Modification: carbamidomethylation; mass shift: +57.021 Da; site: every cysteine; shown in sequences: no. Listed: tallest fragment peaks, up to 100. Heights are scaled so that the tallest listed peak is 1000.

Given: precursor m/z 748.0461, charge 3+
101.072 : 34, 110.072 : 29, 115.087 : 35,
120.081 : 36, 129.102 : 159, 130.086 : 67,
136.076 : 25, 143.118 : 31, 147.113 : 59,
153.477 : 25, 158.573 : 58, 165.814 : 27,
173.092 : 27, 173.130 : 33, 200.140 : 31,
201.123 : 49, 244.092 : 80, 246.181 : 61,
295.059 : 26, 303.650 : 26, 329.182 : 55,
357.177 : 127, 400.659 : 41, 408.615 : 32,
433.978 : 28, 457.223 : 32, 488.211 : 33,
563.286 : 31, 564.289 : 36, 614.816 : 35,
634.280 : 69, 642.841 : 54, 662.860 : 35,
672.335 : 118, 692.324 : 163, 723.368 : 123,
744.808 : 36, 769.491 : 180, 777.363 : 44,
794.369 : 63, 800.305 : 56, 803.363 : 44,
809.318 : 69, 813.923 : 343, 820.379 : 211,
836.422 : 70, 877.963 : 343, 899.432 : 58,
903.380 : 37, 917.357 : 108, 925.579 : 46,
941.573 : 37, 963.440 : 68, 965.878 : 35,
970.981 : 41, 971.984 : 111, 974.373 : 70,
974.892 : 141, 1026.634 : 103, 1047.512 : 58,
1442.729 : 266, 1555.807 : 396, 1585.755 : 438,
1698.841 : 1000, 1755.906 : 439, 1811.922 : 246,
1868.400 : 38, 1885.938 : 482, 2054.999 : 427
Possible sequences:
  GADLMQALVDSELQPSRGQAR, 90%
Modifications: none; Formula: C92H156N30O33S; Precursor error: -0.3 ppm; Explained intensity: 32%; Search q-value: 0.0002; Measured neutral mass: 2241.116 Da; Order not fixed by the main ion series: G1-D3, S11-R17, G18-R21
Explained peaks: 614.82 y11++; 672.34 y12++; 1442.73 y13+; 1555.81 y14+; 813.92 y15++; 877.96 y16++; 1885.94 y17+; 244.09 b3+; 357.18 b4+; 488.21 b5+; 1811.92 b17+; 101.07 a2+; 329.18 a4+

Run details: This one is from Escherichia coli. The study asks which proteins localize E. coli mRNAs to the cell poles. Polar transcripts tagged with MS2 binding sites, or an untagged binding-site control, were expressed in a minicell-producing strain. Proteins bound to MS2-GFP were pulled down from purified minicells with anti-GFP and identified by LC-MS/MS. Recorded for this sample: strain: chi1488 (minicell-producing); material: minicells (cell poles); extract: anti-GFP pull-down of MS2-GFP-bound RNA, on-bead tryptic digest. Proteins were proteolysed with trypsin. The instrument was Q Exactive Plus. The peak lists were processed by MaxQuant, which moves fragments of known charge to their 1+ m/z.